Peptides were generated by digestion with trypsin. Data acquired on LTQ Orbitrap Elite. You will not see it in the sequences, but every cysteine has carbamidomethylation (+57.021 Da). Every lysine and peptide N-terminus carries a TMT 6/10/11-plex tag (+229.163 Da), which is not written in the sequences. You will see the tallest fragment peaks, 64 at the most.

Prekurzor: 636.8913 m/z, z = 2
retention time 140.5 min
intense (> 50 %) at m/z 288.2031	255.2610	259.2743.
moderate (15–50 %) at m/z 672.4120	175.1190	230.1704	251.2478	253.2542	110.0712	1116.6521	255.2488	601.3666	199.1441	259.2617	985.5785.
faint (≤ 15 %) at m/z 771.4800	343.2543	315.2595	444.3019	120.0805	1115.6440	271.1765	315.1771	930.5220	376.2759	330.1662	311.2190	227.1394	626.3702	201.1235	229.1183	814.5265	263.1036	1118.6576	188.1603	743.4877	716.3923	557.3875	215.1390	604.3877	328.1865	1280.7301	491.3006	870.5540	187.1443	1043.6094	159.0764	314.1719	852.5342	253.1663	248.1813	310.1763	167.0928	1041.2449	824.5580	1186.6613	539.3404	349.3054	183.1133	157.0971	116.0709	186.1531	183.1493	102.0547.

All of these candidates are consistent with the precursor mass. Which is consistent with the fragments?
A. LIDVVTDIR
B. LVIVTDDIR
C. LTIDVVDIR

(C)
The counts of b and y ions that match are 6 for A, 6 for B and 12 for C.

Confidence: confident
Annotation: 175.1190 (y1) | 230.1704 (whole tag) | 271.1765 (y2-NH3) | 288.2031 (y2) | 314.1719 (internal-DVV) | 315.2595 (a1) | 328.1865 (internal-IDV) | 330.1662 (internal-TID) | 343.2543 (b1) | 444.3019 (b2) | 557.3875 (b3) | 601.3666 (y5) | 672.4120 (b4) | 716.3923 (y6) | 743.4877 (a5) | 771.4800 (b5) | 852.5342 (b6-H2O) | 870.5540 (b6) | 930.5220 (y8) | 985.5785 (b7)